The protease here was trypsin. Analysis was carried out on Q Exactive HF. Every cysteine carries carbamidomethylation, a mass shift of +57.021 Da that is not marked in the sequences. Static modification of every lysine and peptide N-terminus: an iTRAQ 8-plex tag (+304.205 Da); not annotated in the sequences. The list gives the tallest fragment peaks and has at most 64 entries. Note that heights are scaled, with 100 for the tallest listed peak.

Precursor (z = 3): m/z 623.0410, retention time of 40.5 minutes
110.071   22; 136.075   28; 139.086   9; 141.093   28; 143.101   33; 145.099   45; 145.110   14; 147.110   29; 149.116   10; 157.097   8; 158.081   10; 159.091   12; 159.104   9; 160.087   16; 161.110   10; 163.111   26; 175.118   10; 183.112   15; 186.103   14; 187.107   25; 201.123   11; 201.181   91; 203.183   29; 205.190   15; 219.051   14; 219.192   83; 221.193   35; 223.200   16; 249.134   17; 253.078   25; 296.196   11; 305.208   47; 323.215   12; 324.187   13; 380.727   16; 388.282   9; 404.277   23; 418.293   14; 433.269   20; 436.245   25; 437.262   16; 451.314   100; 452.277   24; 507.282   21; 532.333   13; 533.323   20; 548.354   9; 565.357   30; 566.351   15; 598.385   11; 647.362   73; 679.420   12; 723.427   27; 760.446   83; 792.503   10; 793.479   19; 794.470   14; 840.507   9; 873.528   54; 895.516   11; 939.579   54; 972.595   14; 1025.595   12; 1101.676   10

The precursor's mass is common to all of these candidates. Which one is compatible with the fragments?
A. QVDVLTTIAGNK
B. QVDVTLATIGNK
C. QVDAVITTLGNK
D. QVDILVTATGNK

QVDILVTATGNK, listed as D. Ion types: b and y; matched: 5 for A, 5 for B, 5 for C and 11 for D.

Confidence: high, 99%
Assignments: 305.21 is whole tag; 433.27 is b1+; 451.31 is y1+; 532.33 is b2+; 565.36 is y2+; 647.36 is b3+; 723.43 is y4+; 760.45 is b4+; 794.47 is y5+; 873.53 is b5+; 895.52 is y6+; 972.60 is b6+